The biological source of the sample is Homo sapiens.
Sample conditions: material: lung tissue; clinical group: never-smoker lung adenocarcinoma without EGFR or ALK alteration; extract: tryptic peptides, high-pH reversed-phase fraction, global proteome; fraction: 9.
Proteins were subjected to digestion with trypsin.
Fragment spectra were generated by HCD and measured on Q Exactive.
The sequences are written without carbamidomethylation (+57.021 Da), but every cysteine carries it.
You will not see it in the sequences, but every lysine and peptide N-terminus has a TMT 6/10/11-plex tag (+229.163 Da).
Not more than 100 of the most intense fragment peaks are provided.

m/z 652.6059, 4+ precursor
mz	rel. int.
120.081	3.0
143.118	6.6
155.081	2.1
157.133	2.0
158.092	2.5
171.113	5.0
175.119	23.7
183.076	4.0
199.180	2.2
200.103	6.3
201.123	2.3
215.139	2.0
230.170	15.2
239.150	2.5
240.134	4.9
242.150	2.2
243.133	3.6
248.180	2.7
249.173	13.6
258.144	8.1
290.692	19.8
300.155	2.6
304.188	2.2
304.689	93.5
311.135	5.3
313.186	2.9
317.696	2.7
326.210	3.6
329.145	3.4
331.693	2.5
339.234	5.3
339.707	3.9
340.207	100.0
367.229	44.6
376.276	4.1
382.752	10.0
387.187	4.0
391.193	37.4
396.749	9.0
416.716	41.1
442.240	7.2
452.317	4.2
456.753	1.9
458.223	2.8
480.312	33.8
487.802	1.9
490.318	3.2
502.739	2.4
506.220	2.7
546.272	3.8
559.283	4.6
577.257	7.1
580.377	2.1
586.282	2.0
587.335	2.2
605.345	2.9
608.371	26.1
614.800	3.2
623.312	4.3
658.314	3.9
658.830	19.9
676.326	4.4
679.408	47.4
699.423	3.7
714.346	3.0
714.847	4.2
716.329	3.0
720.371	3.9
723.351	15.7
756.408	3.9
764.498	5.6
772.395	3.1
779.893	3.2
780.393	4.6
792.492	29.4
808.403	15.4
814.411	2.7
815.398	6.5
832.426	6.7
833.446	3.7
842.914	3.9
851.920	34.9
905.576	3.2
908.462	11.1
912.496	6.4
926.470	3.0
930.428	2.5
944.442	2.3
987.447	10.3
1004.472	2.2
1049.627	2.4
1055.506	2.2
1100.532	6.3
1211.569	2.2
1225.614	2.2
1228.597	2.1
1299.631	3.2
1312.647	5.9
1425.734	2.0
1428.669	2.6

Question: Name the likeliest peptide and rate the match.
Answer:
1. HIQALISGIEAQLGDVRADSER	99%

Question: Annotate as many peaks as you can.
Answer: b4++ at 340.207, b3++ at 304.689, b4 at 679.408, b1 at 367.229, y7++ at 416.716, y3 at 391.193, y16++ at 851.920, b2 at 480.312, b5 at 792.492, b3 at 608.371, y1 at 175.119, y12++ at 658.830, y13++ at 723.351, y15++ at 808.403, whole tag at 230.170, y17++ at 908.462, y9-NH3 at 987.447, b5++ at 396.749, int(ISG) at 258.144, int(DVRA) at 442.240, y5 at 577.257, y7 at 832.426, int(GI-CO) at 143.118, y7-NH3 at 815.398, y10-NH3 at 1100.532, int(QA) at 200.103, a5 at 764.498, a1 at 339.234, int(EAQ-H2O) at 311.135, int(GI) at 171.113, int(ISG-H2O) at 240.134, y10++ at 559.283, y14++ M+1 at 780.393, y11++ at 623.312, a2 at 452.317, y13-H2O++ M+1 at 714.847, int(SGIE) at 387.187, y16-H2O++ at 842.914, int(IE) at 243.133, int(EAQ) at 329.145, y11-NH3++ at 614.800, y12-NH3 at 1299.631, y14++ at 779.893, b6 at 905.576, y6-NH3 at 716.329, y13-H2O++ at 714.346, int(IQA) at 313.186, y4 at 506.220, y7-H2O at 814.411, int(GIE) at 300.155, y13-NH3 at 1428.669, y8-NH3 at 930.428, b4-NH3++ at 331.693, y1-NH3 at 158.092, b8 at 1049.627, y9++ at 502.739, int(IS) at 201.123, int(IQ) at 242.150, y9 at 1004.472, a3 at 580.377, y11-NH3 at 1228.597, int(IE-CO) at 215.139, b7-H2O++ at 487.802

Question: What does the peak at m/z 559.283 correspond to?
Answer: The annotation at m/z 559.283 is y10++, which stands for the last 10 residues (LGDVRADSER), charge 2+.